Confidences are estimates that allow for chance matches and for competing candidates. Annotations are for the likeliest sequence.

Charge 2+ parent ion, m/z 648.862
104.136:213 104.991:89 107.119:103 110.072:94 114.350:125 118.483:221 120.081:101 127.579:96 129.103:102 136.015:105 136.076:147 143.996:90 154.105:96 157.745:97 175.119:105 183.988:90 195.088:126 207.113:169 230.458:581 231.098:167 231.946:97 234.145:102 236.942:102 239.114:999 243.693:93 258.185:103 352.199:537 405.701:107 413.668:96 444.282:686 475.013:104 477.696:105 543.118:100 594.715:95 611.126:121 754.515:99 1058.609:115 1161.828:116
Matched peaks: 110.07 imm H, 129.10 y1-18, 234.15 y2, 239.11 b2, 352.20 b3, 444.28 y4, 1058.61 y10
Interpretation: THLGETLTPLSK (confidence 0.90)
Share of listed intensity explained: 39% | Bonds covered: 4 of 11 | Organism: Mus musculus | Order not shown by the fragments: T1-H2, G4-T8, P9-L10, S11-K12

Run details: The origin of the sample is Mus musculus. The digest was prepared with trypsin. Instrument = Q Exactive HF. Multiply charged fragments may be listed at their singly charged m/z, since the data were charge-deconvoluted.